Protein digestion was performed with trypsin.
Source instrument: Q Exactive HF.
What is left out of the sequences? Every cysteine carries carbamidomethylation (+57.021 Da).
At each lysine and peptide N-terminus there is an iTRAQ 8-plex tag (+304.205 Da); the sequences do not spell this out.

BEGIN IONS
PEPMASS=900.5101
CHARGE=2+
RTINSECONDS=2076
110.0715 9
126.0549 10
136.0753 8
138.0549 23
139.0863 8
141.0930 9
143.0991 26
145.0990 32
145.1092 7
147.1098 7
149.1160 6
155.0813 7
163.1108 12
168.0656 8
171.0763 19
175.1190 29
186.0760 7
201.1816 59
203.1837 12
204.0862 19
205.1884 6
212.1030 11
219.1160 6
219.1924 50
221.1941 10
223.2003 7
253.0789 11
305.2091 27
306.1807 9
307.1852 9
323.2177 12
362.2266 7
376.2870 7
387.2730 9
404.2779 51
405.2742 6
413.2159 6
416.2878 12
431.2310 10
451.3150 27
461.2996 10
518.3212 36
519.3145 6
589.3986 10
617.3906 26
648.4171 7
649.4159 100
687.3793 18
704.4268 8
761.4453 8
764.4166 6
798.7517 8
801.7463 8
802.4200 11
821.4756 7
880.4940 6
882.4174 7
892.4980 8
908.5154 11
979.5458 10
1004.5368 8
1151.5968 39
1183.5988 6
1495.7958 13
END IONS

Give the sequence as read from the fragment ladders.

Precursor m/z 900.5101 at 2+ works out to 1799.006 Da neutral mass.

Here is the y series, read from the C-terminus and starting from water plus a proton (19.018):
y1 451.3150: +432.2972 = K(+304.21)
y3 649.4159: +198.1009 = a gap that may be P + T (this step gives no order)
y5 821.4756: +172.0597 = a gap that may be D + G (this step gives no order)
y6 892.4980: +71.0224 = A
Taking the last y ion from MH+ leaves 907.51 = a gap of unknown composition

Start at 1.007 (a proton) and follow the b series from the N-terminus:
b1 404.2779: +403.2706 = V with the terminal +304.21
b2 518.3212: +114.0433 = N
b3 617.3906: +99.0694 = V
b4 704.4268: +87.0362 = S
b5 761.4453: +57.0185 = G
b6 908.5154: +147.0701 = F
b7 979.5458: +71.0304 = A
b9 1151.5968: +172.0510 = a gap that may be D + G (this step gives no order)
Difference between MH+ less water and the last b ion: 630.41 = a gap of unknown composition

Reading, N- to C-terminus: VNVSGFA[172.0510 Da][198.1009 Da]K (unresolved stretches are given as masses).

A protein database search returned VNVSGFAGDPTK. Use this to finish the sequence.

172.0510: GD, 172.048 by calculation
198.1009: PT, 198.100 by calculation
Peptide mass: 1799.004 Da (calculated).

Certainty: almost certain
Explained peaks: 305.2091 tag ion; 376.2870 a(1); 404.2779 b(1); 451.3150 y(1); 518.3212 b(2); 589.3986 a(3); 617.3906 b(3); 649.4159 y(3); 704.4268 b(4); 761.4453 b(5); 821.4756 y(5); 892.4980 y(6); 908.5154 b(6); 979.5458 b(7); 1151.5968 b(9)